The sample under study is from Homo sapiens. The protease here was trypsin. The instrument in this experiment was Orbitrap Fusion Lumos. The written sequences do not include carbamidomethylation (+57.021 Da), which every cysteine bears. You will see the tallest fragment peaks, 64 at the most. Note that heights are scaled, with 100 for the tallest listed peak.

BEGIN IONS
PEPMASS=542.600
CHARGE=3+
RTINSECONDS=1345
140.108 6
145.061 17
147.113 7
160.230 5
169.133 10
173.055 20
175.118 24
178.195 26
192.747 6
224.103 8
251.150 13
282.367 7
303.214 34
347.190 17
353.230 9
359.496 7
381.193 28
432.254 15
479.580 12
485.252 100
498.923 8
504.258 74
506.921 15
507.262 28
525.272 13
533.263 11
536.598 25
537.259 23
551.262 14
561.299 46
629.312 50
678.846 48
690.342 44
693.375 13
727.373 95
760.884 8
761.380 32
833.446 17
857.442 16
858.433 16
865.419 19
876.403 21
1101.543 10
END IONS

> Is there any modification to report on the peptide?
Yes: deamidation on N8.

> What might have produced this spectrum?
DGPVRPQN[+0.9840]AEEEKR (99%)

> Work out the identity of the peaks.
485.252  y12^3+
727.373  y12^2+
504.258  y13^3+
629.312  y10^2+
678.846  y11^2+
561.299  y4
690.342  y5
303.214  y2
761.380  y6
381.193  y6^2+
507.262  b5-H2O
536.598  parent-H2O^3+
175.118  y1
876.403  y7
173.055  b2
865.419  b8
145.061  a2
432.254  y3
551.262  y9^2+
353.230  internal PVR